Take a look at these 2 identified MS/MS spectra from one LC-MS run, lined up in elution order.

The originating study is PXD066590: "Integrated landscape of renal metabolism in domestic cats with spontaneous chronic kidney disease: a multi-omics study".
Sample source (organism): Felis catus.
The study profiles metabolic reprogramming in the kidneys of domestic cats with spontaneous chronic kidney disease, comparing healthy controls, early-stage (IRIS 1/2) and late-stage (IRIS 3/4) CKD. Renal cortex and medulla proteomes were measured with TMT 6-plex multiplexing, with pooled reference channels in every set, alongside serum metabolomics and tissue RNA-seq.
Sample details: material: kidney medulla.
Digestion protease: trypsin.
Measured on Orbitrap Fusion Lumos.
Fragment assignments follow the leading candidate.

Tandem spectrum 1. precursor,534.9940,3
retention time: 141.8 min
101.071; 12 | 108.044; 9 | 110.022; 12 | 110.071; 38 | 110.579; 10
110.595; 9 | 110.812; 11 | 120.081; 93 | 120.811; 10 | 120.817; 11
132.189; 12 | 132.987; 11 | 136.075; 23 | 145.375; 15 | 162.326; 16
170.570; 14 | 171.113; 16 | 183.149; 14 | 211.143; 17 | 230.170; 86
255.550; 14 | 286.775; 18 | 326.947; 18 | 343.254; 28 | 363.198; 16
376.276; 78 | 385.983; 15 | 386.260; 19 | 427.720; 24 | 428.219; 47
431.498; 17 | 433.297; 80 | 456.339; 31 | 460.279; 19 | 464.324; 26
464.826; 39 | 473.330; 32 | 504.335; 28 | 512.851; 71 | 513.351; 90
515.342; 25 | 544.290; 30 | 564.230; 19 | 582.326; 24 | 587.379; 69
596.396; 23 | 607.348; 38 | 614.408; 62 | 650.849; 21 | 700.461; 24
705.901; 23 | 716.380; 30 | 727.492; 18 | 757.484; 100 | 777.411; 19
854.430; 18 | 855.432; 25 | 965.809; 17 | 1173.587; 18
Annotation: y1 +K[+229.1629] 376.28, y2 +G 433.30, y3 +A 504.34, b1 +[+229.1629]-L 343.25, b2 +L 456.34, b3 +M 587.38, b4 +L 700.46, b5 +G 757.48, y5-17 716.38, tag ion 230.17
Top candidate: [+229.1629]-LLMLGLDNAGK[+229.1629]
Match confidence: fairly confident
Monoisotopic mass: 1601.9580 Da; Taxon: Felis catus

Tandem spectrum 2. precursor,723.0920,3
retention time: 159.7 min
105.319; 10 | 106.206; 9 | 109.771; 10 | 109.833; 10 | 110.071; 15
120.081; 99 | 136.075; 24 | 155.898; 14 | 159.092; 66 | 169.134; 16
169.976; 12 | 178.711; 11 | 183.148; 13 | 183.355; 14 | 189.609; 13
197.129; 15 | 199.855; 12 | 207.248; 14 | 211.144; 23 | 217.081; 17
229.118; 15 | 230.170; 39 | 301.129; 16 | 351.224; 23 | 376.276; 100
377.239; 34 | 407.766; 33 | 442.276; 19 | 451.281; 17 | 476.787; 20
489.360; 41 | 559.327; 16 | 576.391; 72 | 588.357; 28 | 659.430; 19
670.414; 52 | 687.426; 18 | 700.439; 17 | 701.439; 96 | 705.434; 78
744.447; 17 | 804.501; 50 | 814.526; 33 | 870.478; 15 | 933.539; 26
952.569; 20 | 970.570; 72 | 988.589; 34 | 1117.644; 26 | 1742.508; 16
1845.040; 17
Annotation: y1 +K[+229.1629] 376.28, y2 +I 489.36, y3 +S 576.39, y4 +E 705.43, y5 +V 804.50, y6 +E 933.54, b4 588.36, b5 +L 701.44, b6 +L 814.53, b8 +SS 988.59, y4-18 687.43, b8-18 970.57, b9-18 1117.64, int. ES 217.08, int. VE 229.12, F immonium 120.08, tag ion 230.17
Top candidate: [+229.1629]-SLTGLLSSFVEVESIK[+229.1629]
Match confidence: confident
Monoisotopic mass: 2166.2553 Da; Taxon: Felis catus